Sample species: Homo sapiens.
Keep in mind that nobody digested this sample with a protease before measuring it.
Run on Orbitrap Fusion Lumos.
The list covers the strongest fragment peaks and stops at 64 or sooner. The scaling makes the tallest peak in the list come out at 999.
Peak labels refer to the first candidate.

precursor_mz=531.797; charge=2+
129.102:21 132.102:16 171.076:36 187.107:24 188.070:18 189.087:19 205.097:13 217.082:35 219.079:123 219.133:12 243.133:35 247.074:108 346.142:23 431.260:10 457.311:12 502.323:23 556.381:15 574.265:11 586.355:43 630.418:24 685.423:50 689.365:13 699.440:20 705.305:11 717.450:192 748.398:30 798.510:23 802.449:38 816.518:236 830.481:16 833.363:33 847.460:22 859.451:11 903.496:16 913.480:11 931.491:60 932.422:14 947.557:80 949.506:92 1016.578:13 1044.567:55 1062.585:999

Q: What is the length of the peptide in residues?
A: 9 residues.

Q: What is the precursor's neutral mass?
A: Take the m/z, subtract 1.00728, multiply what remains by 2, and you get 1061.579 Da.

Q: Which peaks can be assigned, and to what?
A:
132.102  y1
219.079  a2
243.133  y2-H2O
247.074  b2
346.142  b3
457.311  int(SKKL)
502.323  y4
630.418  y5
689.365  b6
699.440  y6-H2O
717.450  y6
798.510  y7-H2O
802.449  b7
816.518  y7
903.496  a8
913.480  b8-H2O
931.491  b8
947.557  y8
1062.585  precursor

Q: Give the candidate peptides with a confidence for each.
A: DMVSKKLEL
Est. probability: 99%
Could also be: none in contention

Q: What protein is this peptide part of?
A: Neutrophil cytosol factor 2 (NCF2, P19878), residues 377 to 385.

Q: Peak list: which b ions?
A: b2, b3, b6, b7 and b8.